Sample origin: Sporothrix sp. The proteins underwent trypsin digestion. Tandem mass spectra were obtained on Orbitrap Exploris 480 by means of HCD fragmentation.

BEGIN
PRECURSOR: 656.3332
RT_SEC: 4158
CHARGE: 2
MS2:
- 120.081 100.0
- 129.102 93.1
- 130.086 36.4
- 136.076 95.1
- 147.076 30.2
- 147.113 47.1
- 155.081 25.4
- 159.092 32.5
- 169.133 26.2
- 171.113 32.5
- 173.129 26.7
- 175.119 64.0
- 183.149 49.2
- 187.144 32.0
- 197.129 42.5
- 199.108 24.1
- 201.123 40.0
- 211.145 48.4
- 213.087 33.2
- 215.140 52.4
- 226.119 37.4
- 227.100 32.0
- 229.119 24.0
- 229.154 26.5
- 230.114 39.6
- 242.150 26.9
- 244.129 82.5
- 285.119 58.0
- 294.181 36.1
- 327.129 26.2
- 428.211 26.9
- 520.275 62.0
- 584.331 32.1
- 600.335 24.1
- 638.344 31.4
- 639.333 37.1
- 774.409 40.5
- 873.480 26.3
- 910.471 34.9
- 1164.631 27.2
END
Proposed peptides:
  (+43.01)-SATVGYVAPEFK | less likely, 35%
Ion assignments:
mz,ion
120.081,imm(F)
129.102,y1-18
130.086,y1-17
136.076,imm(Y)
147.113,y1
285.119,b3-18
294.181,y2
520.275,y4
910.471,y8